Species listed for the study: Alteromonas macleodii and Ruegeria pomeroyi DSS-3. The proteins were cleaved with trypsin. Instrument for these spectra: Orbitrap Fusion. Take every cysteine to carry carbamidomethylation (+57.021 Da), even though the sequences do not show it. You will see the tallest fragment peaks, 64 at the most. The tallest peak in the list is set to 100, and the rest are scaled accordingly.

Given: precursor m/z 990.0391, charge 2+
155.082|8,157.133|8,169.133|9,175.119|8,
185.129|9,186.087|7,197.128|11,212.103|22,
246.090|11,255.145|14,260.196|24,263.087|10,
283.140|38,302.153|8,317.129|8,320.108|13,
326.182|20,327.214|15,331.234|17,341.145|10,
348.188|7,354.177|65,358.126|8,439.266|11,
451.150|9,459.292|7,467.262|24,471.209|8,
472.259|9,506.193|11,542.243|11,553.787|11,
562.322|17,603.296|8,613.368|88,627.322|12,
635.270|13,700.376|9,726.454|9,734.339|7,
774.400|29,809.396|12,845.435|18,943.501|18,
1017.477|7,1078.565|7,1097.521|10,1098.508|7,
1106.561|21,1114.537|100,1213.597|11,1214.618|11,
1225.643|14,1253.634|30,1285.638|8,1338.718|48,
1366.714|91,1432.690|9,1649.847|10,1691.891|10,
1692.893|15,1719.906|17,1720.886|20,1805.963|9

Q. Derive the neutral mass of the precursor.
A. That works out to 1978.064 Da: (m/z − 1.00728) × 2.

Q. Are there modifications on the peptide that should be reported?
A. Negative.

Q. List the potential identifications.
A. LGRFPETAAYFLPGGAAIK
Posterior probability: 0.99

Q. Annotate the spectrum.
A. 186.087 [internal GGA] | 212.103 [internal PGG] | 260.196 [y2] | 283.140 [internal PGGA] | 327.214 [b3] | 331.234 [y3] | 354.177 [internal PGGAA] | 459.292 [y5] | 467.262 [internal PGGAAI] | 472.259 [b9++] | 553.787 [b10++] | 613.368 [y7] | 627.322 [b11++] | 700.376 [b6] | 726.454 [y8] | 943.501 [b9] | 1078.565 [a10] | 1106.561 [b10] | 1225.643 [a11] | 1253.634 [b11] | 1338.718 [a12] | 1366.714 [b12] | 1691.891 [a17] | 1692.893 [a17 isotope] | 1719.906 [b17]
Probably co-isolated: MMMGMLAVPGDAPDTLNSK, 2+, precursor 989.96. Ions: 263.087 [b2] | 348.188 [y3] | 451.150 [b4] | 562.322 [y5] | 774.400 [y7] | 845.435 [y8] | 1114.537 [y11]